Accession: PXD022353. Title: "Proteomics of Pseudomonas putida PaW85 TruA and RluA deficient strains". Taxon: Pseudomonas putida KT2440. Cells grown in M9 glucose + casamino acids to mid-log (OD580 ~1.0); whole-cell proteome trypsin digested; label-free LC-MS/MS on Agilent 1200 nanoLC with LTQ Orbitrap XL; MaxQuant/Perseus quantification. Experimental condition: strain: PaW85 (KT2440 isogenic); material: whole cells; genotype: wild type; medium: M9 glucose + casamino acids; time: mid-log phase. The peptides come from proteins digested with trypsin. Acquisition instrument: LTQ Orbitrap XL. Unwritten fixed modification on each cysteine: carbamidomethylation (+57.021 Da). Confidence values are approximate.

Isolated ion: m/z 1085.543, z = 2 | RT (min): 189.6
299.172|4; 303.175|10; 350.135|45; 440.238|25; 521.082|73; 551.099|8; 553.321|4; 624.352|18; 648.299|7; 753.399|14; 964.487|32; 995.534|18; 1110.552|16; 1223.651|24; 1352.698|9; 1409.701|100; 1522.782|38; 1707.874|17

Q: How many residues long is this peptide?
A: Residue count: 19.

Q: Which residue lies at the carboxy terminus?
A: Residue: arginine (R).

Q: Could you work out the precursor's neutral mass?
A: 2169.071 Da; that is (m/z − 1.00728) times 2.

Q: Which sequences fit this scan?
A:
  AYDLGQLGELDEIEALHQR | firm

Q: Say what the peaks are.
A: 303.175 [y(2)] | 440.238 [y(3)] | 553.321 [y(4)] | 624.352 [y(5)] | 753.399 [y(6)] | 995.534 [y(8)] | 1110.552 [y(9)] | 1223.651 [y(10)] | 1352.698 [y(11)] | 1409.701 [y(12)] | 1522.782 [y(13)] | 1707.874 [y(15)] | 350.135 [b(3)] | 648.299 [b(6)] | 299.172 [internal-LGQ]

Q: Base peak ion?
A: mz=1409.701; ion=y(12); description=the last 12 residues (GELDEIEALHQR), charge 1+